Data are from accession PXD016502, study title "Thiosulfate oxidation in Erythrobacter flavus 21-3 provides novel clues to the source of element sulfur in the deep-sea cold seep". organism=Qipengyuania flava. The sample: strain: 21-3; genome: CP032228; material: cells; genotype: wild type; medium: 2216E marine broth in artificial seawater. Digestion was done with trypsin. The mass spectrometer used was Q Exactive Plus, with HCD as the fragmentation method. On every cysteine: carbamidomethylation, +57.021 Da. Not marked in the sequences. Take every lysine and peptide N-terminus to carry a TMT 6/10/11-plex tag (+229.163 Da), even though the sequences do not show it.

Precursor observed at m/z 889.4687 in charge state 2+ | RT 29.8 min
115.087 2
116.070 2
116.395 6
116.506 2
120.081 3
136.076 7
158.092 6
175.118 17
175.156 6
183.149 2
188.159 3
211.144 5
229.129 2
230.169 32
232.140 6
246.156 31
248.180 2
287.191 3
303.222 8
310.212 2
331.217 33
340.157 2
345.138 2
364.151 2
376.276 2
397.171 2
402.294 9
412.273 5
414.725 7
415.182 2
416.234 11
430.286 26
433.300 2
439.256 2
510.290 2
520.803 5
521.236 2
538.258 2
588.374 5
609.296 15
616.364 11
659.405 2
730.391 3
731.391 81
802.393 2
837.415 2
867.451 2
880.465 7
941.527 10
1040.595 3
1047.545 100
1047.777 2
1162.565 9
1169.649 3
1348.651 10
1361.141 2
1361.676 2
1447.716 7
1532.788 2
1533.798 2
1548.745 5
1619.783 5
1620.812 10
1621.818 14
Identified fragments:
y1 +R	175.118
y2 +A	246.156
y4 +YE	538.258
y5 +A	609.296
y7 +VE	837.415
y9 +PL	1047.545
y10 +D	1162.565
y11 +W	1348.651
y12 +V	1447.716
b1 +T	331.217
b2 +V	430.286
b3 +W	616.364
b4 +D	731.391
b6 +PL	941.527
b7 +V	1040.595
b11	1532.788
y1-NH3	158.092
y2-NH3	229.129
y4-NH3	521.236
b2-H2O	412.273
a1	303.222
a2	402.294
a3	588.374
parent-H2O(2+)	880.465
internal PL-CO	183.149
internal PL	211.144
internal PLV	310.212
internal EAY	364.151
internal PLVE	439.256
internal PLVEA	510.290
imm Y	136.076
whole tag	230.169
b11+i	1533.798
First choice: TVWDPLVEAYEAR
Estimated confidence: confident
Precursor mass error: -1.2 ppm; Bonds covered: 10 of 12; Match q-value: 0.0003; Observed mass: 1776.923 Da; Order taken from the database: P5-L6, Y10-E11